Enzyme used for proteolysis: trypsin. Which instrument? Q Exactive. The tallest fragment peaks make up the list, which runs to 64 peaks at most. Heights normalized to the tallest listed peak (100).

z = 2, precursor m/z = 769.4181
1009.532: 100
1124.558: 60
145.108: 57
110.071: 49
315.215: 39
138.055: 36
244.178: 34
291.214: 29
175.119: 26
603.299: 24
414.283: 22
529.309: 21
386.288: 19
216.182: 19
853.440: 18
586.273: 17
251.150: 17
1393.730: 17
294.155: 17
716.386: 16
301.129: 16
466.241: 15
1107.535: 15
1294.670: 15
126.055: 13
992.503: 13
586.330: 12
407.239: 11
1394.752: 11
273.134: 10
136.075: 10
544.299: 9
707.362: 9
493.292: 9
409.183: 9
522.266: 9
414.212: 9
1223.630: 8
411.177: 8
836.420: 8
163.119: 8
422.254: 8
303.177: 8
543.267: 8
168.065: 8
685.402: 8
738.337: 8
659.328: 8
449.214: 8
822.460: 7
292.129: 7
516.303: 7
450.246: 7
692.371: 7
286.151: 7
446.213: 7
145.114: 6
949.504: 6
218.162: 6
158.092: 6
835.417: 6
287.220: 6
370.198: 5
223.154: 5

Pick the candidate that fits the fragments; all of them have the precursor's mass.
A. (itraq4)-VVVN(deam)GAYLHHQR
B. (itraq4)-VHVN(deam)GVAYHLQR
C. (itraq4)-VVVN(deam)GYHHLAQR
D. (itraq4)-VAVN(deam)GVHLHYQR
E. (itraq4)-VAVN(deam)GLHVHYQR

Answer: D

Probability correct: 0.99
Peak annotations: 175.12: y1; 303.18: y2; 466.24: y3; 603.30: y4; 716.39: y5; 853.44: y6; 1009.53: y8; 1124.56: y9; 1223.63: y10; 1294.67: y11; 244.18: b1; 315.22: b2; 414.28: b3; 529.31: b4; 586.33: b5; 685.40: b6; 822.46: b7; 158.09: y1-NH3; 286.15: y2-NH3; 449.21: y3-NH3; 586.27: y4-NH3; 836.42: y6-NH3; 992.50: y8-NH3; 1107.54: y9-NH3; 216.18: a1; 287.22: a2; 386.29: a3; 223.15: int. HL-CO; 251.15: int. HL; 273.13: int. HY-CO; 292.13: int. YQ; 294.16: int. GVH; 301.13: int. HY; 407.24: int. GVHL; 409.18: int. N(deam)GVH; 414.21: int. LHY; 110.07: H immonium; 136.08: Y immonium; 145.11: intact tag